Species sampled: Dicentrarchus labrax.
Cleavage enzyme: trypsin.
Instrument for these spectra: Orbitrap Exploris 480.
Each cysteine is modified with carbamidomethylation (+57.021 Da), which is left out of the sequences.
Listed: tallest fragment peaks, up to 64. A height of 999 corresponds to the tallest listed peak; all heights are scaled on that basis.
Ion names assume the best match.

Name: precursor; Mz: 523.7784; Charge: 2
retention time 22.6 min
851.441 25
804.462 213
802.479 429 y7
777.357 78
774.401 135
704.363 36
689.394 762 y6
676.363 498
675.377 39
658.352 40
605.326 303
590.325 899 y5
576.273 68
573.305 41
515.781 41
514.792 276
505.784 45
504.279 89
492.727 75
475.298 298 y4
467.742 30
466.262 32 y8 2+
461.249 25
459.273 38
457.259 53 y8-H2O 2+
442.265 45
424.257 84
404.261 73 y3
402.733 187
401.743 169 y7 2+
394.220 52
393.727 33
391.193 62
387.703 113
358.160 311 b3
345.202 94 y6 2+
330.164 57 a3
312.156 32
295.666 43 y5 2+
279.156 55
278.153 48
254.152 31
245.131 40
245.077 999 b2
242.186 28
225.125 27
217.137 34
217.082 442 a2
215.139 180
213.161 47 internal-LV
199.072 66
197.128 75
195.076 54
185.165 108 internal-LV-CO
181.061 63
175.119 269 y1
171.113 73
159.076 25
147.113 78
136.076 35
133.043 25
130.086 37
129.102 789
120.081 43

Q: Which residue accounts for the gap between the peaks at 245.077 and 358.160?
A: The interval measures 113.083 and matches leucine or isoleucine (L/I), residue mass 113.084.

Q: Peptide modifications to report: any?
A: Nope.

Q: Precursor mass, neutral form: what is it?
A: M = (m/z − 1.00728) × 2 = 1045.542 Da.

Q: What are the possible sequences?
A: DELVDATKR
Reliability: 0.99